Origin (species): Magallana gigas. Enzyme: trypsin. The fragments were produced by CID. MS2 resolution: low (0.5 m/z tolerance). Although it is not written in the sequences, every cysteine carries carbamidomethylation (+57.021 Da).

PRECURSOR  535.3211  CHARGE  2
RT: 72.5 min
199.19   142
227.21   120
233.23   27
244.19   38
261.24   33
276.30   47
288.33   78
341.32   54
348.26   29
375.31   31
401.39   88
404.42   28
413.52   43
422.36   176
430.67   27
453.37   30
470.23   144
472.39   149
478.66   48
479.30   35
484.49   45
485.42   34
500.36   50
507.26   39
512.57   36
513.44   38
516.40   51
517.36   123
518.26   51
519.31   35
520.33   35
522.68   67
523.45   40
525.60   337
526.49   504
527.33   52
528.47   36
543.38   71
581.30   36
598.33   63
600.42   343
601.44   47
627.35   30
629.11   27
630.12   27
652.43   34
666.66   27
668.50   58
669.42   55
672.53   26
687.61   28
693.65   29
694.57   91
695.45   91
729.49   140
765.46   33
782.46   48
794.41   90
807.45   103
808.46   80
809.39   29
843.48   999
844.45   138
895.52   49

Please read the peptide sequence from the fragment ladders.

The precursor has m/z 535.3211 and charge 2+, which gives a neutral mass of 1068.628 Da.

y ladder from the C-terminus, baseline water + proton = 19.018:
y2 288.33: +269.31 = tentatively L/I + R, order unknown
y3 401.39: +113.06 = L/I
y4 472.39: +71.00 = A
y5 543.38: +70.99 = A
y6 600.42: +57.04 = G
y7 729.49: +129.07 = E
y8 843.48: +113.99 = N
Mass difference, last y ion to MH+: 226.15 = tentatively E + P, or L/I + L/I, order unknown

b ions: N-terminus first, starting mass one proton (1.007):
b2 227.21: +226.20 = tentatively E + P, or L/I + L/I, order unknown
b3 341.32: +114.11 = N
b4 470.23: +128.91 = E
b? 598.33: +128.10 = tentatively K/Q, or A + G, order unknown
b? 669.42: +71.09 = A
b? 782.46: +113.04 = L/I
b? 895.52: +113.06 = L/I
Interval from the last b ion to the full peptide (MH+ less H2O): 156.10 = R

Combined: [226.20 Da]NEGAALLR. These steps give only the mass of each gap. Leu and Ile weigh the same, so both are written L.

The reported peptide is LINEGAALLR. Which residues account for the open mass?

LI accounts for the 226.20 gap (calc. 226.168).
Peptide mass: 1068.629 Da (calculated).

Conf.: 99%
Matched peaks: 199.19 is a2; 227.21 is b2; 288.33 is y2; 341.32 is b3; 401.39 is y3; 422.36 is y8^2; 453.37 is b4-17; 470.23 is b4; 472.39 is y4; 526.49 is precursor-18^2; 543.38 is y5; 581.30 is b6-17; 598.33 is b6; 600.42 is y6; 601.44 is y6 13C; 652.43 is b7-17; 669.42 is b7; 729.49 is y7; 765.46 is b8-17; 782.46 is b8; 843.48 is y8; 844.45 is y8 13C; 895.52 is b9